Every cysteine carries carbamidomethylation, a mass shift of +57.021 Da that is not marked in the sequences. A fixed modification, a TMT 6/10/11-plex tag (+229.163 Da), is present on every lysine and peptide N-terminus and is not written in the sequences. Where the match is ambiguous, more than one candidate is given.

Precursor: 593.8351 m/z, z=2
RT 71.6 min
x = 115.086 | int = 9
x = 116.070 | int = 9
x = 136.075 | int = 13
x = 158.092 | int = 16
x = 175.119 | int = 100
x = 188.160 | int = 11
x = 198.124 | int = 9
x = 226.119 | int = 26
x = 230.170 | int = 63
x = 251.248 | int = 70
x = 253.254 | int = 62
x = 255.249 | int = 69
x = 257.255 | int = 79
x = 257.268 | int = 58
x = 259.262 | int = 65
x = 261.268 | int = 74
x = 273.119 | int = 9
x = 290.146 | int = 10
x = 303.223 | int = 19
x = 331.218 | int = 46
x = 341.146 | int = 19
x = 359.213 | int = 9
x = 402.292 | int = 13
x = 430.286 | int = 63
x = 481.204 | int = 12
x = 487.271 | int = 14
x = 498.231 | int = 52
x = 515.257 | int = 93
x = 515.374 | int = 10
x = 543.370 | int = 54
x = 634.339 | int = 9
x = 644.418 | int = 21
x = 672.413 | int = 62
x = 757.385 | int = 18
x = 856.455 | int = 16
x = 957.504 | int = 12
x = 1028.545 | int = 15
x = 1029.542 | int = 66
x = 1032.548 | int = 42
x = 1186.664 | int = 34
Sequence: TVLEPQDR
Conf.: 0.99
Molecular formula: C48[13C]4H88N13[15N]O17
Calculated monoisotopic mass: 1185.6556 Da
Precursor mass error: +0.0 ppm
Backbone bonds with an ion: 6 of 7
From protein: Nuclear autoantigenic sperm protein (MGAL_10B092150, A0A8B6DVF7)
Position in protein: 335-342
Taxon: Mytilus galloprovincialis
Labelled peaks: 158.092 y1-NH3+ | 175.119 y1+ | 230.170 cleaved tag | 273.119 y2-NH3+ | 290.146 y2+ | 303.223 a1+ | 331.218 b1+ | 341.146 PQD internal | 402.292 a2+ | 430.286 b2+ | 498.231 y4-NH3+ | 515.257 y4+ | 515.374 a3+ | 543.370 b3+ | 644.418 a4+ | 672.413 b4+ | 757.385 y6+ | 856.455 y7+ | 1186.664 precursor+

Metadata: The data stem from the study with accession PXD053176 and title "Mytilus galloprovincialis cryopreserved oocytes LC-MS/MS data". Derived from Mytilus galloprovincialis. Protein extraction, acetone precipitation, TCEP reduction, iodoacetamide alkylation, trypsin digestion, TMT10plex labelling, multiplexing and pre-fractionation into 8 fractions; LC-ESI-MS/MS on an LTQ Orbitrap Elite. Sample conditions: material: oocytes; multiplexed conditions: seawater control, DMSO 1.5 M, ethylene glycol 1.5 M, each cryoprotectant with flash freezing or monitored slow freezing; fraction: 2. Digest: trypsin. Mass spectrometer: LTQ Orbitrap Elite.